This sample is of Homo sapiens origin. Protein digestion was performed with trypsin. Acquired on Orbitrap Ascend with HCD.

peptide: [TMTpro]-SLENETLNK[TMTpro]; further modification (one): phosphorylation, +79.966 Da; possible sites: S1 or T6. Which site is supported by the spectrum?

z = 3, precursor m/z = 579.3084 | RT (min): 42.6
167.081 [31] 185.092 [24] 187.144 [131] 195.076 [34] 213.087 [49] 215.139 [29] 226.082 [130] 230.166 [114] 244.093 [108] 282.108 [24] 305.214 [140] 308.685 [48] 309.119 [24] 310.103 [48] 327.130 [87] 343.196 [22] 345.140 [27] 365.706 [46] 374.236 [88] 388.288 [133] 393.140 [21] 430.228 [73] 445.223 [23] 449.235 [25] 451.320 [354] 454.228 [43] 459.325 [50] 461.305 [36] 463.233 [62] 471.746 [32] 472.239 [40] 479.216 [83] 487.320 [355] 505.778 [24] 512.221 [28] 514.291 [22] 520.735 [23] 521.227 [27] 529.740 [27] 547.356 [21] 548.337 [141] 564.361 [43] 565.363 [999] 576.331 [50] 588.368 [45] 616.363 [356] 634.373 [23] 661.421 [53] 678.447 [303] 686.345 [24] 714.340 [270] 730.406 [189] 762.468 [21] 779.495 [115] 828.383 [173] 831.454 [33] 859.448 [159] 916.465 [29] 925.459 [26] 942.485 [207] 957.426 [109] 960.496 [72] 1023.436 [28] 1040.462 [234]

Evidence: b3 at 714.340, y4 at 779.495 and b4 at 828.383. Fits S1. Does not fit T6. S1 carries the modification: [TMTpro]-S[Phospho]LENETLNK[TMTpro].

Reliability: 99%
Matched peaks: y1 +K[TMTpro] 451.32 | y2 +N 565.36 | y3 +L 678.45 | y4 +T 779.50 | b3 +[TMTpro]-S[Phospho]LE 714.34 | b4 +N 828.38 | b5 +E 957.43 | y2-H2O 547.36 | y2-NH3 548.34 | y3-NH3 661.42 | y4-NH3 762.47 | b2-H3PO4 487.32 | b3-H3PO4 616.36 | b4-H3PO4 730.41 | b5-H3PO4 859.45 | b6-H3PO4 960.50 | b6-H2O 1040.46 | a3 686.35 | internal TL-CO 187.14 | internal TL 215.14 | internal EN-H2O 226.08 | internal EN 244.09 | internal NET-H2O 327.13 | internal NET 345.14 | tag ion 305.21